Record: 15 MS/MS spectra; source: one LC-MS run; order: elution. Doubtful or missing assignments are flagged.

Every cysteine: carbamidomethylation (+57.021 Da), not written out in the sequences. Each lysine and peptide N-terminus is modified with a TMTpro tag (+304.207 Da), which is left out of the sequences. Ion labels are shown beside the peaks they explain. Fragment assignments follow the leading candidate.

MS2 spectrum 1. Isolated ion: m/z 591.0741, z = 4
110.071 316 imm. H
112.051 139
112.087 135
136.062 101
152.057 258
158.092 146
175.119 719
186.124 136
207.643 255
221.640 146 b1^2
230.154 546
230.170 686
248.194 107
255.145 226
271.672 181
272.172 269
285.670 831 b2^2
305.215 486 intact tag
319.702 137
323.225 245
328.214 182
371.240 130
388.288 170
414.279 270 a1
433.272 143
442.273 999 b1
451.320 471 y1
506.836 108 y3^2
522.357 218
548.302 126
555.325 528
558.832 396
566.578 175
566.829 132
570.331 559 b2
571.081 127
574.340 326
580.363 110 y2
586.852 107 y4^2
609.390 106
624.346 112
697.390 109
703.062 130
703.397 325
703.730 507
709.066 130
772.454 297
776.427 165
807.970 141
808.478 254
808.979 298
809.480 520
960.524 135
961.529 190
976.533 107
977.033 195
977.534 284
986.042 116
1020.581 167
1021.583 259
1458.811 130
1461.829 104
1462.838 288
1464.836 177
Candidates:
1. HQISSSN[Deamidated]ECKEK with an M+1 precursor (90%)
Monoisotopic mass: 2359.2623 Da
Order not shown by the fragments: I3-E8

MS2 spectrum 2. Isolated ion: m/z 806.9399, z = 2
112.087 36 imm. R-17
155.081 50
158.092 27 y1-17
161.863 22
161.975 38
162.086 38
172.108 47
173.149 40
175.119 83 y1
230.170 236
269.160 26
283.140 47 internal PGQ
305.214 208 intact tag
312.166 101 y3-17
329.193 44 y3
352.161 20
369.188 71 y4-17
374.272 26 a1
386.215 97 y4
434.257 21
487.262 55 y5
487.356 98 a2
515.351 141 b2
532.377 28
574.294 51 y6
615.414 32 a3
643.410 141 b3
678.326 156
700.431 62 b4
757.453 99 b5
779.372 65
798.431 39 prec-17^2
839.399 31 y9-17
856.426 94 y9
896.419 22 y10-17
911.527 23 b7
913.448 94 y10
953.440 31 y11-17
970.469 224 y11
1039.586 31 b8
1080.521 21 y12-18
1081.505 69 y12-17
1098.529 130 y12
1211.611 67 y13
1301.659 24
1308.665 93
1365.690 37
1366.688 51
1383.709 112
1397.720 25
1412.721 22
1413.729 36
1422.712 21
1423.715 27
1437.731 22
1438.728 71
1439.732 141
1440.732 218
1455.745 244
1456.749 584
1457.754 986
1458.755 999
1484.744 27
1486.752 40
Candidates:
1. PLQGGPGQSTGPGR (99%)
Monoisotopic mass: 1611.8654 Da
Error: -0.1 ppm
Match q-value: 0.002
Order not shown by the fragments: P6-G7, P12-G13

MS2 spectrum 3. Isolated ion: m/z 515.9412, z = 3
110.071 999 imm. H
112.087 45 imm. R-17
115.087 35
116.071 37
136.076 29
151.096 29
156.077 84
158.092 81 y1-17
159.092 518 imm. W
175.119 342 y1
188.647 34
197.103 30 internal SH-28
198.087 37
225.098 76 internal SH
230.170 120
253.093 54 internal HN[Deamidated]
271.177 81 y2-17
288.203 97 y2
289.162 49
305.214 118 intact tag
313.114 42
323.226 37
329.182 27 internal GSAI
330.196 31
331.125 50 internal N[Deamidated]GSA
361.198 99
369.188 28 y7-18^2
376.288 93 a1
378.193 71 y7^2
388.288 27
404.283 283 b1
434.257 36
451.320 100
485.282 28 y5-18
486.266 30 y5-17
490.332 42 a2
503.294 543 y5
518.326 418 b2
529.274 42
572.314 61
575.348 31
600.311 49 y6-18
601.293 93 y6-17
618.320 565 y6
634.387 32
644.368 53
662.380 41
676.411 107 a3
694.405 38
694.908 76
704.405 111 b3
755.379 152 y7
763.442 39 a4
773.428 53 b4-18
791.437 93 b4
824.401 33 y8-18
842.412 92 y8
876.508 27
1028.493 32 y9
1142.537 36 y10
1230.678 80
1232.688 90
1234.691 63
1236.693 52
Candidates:
1. VNWSHN[Deamidated]GSAIR (99%)
Monoisotopic mass: 1544.8020 Da
Error: -0.2 ppm
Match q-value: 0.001
Order not shown by the fragments: G7-A9

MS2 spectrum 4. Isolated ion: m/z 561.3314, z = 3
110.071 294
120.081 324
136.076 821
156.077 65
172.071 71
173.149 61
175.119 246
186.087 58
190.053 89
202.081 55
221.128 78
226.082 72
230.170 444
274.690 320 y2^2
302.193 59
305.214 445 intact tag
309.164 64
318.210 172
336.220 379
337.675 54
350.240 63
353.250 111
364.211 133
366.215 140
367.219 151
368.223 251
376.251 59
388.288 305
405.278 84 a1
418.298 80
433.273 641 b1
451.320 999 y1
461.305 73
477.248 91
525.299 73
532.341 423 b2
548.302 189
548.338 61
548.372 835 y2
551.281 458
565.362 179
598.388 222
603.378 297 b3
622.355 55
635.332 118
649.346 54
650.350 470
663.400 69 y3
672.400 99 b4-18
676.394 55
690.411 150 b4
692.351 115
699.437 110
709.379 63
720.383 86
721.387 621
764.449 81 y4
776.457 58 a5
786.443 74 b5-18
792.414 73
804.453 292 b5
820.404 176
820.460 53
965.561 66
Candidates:
1. QVASNLTDPK with an M+1 precursor (99%)
Monoisotopic mass: 1679.9703 Da
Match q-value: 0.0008
Order not shown by the fragments: none

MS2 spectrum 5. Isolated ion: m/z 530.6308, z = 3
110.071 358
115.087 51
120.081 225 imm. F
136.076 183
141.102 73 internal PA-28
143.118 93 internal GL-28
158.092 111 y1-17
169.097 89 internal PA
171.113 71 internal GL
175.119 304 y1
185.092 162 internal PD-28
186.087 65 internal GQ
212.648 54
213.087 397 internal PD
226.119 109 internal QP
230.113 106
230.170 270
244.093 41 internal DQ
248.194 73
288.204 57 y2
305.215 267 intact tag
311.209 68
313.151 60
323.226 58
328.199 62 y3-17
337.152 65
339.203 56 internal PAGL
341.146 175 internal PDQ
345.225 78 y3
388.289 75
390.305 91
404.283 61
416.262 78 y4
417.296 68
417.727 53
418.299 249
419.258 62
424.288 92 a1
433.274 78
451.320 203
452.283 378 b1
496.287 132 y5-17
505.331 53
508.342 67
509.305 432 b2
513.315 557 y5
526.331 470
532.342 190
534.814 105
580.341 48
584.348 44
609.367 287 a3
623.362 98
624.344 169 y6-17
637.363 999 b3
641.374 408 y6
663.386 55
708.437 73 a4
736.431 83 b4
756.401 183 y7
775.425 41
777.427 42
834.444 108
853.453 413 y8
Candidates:
1. FGQVPDQPAGLR with an M+1 precursor (99%)
Monoisotopic mass: 1587.8694 Da
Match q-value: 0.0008
Order not shown by the fragments: none

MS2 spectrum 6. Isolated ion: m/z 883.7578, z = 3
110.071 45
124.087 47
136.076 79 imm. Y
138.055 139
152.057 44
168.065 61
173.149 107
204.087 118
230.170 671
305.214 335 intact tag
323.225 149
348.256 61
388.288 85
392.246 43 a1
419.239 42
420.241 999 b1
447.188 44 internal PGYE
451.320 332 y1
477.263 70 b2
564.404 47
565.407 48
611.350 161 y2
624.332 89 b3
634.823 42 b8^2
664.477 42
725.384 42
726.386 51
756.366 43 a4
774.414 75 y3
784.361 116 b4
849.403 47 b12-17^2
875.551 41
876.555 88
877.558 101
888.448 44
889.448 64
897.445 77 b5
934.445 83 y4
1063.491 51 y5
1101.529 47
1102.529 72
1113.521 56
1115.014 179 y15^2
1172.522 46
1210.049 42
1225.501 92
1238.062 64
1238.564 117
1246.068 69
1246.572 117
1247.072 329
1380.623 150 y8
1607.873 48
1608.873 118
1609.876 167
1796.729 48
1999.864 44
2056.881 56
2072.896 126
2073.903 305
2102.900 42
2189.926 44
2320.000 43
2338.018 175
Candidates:
1. N[Deamidated]GFCLNTRPGYECYCK with an M+1 precursor (85%)
Monoisotopic mass: 2647.2478 Da
Order not shown by the fragments: N6-R8, P9-Y11

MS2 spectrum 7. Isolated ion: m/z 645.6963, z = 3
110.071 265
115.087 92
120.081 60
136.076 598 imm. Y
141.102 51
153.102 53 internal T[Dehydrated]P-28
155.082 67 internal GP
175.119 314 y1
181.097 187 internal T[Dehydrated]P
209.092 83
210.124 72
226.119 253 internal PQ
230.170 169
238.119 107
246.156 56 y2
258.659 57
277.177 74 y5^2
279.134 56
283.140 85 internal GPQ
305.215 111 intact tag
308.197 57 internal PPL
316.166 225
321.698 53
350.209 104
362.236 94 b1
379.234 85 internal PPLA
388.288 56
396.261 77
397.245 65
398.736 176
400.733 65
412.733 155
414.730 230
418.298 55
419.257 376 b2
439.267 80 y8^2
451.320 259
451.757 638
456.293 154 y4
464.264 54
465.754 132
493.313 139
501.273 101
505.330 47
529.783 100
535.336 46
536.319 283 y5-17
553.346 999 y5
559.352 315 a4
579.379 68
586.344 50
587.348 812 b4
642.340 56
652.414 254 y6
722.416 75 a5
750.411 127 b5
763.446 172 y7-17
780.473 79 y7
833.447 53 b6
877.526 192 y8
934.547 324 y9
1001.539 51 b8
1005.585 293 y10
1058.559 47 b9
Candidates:
1. GGPAYT[Dehydrated]PAGPQVPPLAR (90%)
Monoisotopic mass: 1934.0699 Da
Error: -1.4 ppm
Order not shown by the fragments: P3-A4, P14-L15

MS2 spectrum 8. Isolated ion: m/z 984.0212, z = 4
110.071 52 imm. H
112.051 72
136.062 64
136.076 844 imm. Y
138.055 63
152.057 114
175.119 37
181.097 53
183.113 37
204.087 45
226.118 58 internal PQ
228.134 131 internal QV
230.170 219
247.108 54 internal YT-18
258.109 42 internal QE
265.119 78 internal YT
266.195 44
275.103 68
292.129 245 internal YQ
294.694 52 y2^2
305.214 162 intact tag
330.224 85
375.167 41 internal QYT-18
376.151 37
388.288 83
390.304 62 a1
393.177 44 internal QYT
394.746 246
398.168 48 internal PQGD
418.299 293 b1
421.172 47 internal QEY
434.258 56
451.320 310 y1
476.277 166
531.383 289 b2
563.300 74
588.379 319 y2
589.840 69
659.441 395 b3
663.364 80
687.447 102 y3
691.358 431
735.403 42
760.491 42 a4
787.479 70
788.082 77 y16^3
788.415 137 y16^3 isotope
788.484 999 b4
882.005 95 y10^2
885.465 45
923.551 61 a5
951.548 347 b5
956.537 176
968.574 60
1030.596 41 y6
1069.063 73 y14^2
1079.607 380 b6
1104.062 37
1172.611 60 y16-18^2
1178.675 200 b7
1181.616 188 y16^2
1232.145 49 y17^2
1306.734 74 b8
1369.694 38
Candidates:
1. ILQEYQVQYTPQGDSDNGKENQTVHK with an M+1 precursor (80%)
2. ILQEYQVQYTPQGDSDNGKENTQVHK with an M+1 precursor (15%)
The peaks leave doubt about the order of one residue pair.

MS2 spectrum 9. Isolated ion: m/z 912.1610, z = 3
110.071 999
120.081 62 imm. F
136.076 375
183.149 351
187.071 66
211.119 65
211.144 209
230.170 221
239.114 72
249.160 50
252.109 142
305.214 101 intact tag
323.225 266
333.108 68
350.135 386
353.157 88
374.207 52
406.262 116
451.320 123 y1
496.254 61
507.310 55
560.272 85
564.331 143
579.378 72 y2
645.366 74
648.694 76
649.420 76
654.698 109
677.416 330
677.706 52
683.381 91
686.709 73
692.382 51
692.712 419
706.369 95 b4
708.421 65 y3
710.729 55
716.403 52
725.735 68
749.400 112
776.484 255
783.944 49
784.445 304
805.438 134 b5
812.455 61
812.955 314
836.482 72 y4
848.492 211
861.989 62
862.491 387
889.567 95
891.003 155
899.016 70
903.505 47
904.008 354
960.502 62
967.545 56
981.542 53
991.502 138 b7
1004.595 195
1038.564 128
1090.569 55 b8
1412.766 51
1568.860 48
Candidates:
1. AENSVGEVSASTFLTVQEQK with an M+2 precursor (90%)
Monoisotopic mass: 2731.4525 Da
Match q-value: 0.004
Order not shown by the fragments: A1-S4, G6-E7, S9-V16

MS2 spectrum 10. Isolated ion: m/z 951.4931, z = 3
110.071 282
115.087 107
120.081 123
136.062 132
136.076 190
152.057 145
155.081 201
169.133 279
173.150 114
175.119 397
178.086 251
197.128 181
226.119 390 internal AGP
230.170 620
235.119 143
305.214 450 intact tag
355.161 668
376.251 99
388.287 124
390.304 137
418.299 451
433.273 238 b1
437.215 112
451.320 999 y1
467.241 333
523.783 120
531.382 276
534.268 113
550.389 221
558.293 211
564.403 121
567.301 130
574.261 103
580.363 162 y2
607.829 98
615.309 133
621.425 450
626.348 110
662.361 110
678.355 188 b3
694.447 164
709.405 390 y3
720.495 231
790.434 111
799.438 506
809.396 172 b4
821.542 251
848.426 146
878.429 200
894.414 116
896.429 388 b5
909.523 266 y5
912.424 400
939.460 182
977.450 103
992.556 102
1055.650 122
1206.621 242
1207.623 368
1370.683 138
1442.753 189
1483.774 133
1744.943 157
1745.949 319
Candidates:
1. QMNMSPPP[Oxidation]GNAGPVIMSIEEK with an M+1 precursor (40%)
2. QMNMSPPPGNAGPVIM[Oxidation]SIEEK with an M+1 precursor (30%)
3. QMNMSP[Oxidation]PPGNAGPVIMSIEEK with an M+1 precursor (5%)
4. QMNMSPP[Oxidation]PGNAGPVIMSIEEK with an M+1 precursor (5%)
The peaks do not settle the modification site.

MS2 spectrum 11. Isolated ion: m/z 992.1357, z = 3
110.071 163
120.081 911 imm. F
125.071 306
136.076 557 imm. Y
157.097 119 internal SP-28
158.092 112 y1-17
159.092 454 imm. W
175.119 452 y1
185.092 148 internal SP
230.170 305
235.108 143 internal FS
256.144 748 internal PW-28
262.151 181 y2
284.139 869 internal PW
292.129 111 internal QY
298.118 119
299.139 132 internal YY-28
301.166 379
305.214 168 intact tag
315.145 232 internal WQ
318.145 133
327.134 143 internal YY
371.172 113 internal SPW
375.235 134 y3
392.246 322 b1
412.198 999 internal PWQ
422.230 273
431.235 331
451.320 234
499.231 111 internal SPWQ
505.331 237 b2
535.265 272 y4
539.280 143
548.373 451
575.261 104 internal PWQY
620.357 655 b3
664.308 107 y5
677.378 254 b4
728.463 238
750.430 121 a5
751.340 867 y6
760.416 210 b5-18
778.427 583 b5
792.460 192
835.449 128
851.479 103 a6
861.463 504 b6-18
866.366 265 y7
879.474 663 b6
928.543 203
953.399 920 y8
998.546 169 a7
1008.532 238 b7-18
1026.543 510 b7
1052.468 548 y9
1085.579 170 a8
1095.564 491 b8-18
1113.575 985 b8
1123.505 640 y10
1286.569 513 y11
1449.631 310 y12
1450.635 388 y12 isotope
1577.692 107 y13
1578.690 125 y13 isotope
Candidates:
1. SLDGTTFSPWQYYAVSDSECLSR with an M+1 precursor (99%)
Monoisotopic mass: 2972.3823 Da
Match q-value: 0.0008
Order not shown by the fragments: P9-W10

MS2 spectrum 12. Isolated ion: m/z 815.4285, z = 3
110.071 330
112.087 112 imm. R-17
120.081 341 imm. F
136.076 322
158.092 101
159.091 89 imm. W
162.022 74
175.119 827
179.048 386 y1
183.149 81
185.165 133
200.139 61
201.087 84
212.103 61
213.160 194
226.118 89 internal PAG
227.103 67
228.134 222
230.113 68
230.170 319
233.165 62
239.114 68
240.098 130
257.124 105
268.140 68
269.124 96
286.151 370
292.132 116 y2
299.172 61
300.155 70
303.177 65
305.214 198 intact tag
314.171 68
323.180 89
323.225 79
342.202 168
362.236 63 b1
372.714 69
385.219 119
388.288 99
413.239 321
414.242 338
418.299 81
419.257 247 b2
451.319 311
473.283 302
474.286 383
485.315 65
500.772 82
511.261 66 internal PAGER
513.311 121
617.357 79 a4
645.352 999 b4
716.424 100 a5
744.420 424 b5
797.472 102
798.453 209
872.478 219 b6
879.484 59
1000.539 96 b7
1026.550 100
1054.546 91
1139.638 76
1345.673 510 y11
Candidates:
1. GGPEVQQVPAGERPLWFIC (99%)
Monoisotopic mass: 2443.2643 Da
Error: -0.3 ppm
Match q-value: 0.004
Order not shown by the fragments: P3-E4, P9-F17

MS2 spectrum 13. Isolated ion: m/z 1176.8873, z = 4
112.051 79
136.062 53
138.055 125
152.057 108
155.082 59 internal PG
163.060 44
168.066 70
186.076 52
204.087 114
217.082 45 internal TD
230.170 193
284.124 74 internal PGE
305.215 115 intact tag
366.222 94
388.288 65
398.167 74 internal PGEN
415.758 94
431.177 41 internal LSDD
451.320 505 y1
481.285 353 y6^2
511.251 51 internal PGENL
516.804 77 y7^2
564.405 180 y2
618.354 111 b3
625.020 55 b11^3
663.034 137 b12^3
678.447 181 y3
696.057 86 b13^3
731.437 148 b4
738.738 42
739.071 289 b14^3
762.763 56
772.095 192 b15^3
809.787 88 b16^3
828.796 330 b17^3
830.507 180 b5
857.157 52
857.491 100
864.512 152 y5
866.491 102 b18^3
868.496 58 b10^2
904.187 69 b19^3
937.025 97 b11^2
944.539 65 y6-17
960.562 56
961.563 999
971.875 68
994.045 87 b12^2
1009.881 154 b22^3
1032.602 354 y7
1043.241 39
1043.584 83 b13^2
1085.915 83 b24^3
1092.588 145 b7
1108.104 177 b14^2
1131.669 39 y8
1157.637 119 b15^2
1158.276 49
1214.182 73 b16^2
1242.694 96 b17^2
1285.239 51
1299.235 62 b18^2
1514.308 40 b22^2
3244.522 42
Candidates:
1. GQQLVMMPNKHNVEVLGILSDDVETDTVAPGENLK with an M+1 precursor (99%)
Monoisotopic mass: 4702.5132 Da
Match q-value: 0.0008
Order not shown by the fragments: G1-Q3, P8-K10, S20-D22, V23-E24, T25-T27, G31-E32

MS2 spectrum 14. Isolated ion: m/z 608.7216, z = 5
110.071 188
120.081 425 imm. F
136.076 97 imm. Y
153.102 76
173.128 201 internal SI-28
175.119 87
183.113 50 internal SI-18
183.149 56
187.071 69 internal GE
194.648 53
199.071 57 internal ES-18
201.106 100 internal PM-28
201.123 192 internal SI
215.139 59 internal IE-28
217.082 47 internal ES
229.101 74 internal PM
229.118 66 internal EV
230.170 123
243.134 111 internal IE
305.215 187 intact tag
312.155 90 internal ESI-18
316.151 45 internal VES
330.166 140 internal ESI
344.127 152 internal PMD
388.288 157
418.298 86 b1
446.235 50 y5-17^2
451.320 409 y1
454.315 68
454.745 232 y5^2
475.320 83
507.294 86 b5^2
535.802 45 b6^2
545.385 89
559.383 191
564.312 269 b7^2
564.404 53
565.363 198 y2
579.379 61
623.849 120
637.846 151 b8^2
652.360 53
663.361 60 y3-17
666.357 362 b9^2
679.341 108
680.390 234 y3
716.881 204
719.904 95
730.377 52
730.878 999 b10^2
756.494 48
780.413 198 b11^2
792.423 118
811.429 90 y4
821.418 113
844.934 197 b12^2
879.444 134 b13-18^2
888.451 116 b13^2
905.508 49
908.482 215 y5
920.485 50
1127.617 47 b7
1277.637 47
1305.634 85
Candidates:
1. IREYFGGFGEVESIELPMDNK with an M+1 precursor (99%)
Monoisotopic mass: 3037.5716 Da
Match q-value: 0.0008
Order not shown by the fragments: R2-F5, I14-L16

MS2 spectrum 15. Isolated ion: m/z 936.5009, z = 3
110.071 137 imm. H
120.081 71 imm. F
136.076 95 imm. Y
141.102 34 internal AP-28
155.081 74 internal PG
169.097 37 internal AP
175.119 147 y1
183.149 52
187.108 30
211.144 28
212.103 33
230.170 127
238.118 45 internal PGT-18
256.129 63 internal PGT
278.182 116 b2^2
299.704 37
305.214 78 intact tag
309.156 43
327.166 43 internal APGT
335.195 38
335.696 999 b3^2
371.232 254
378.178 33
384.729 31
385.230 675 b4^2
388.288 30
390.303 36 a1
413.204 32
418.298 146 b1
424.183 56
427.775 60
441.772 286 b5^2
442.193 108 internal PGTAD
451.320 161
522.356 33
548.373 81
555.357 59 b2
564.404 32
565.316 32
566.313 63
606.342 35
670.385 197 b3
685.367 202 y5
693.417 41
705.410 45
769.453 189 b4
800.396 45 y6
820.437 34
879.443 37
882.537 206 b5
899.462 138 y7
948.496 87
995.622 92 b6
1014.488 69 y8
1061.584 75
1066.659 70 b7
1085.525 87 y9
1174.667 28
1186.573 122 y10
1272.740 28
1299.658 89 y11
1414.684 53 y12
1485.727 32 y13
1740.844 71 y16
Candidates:
1. LHDVLIAPGTADLTADVDFSYLR with an M+1 precursor (99%)
Monoisotopic mass: 2805.4874 Da
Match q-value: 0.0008
Order not shown by the fragments: P8-T10, F19-L22

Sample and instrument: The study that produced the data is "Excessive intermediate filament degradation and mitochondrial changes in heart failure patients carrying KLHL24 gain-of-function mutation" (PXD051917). Sample species: Homo sapiens. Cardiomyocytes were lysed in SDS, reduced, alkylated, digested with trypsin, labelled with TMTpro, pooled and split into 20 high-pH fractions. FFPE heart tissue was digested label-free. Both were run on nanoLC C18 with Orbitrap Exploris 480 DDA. Proteolytic enzyme: trypsin. Instrument: Orbitrap Exploris 480 (fragmentation by HCD).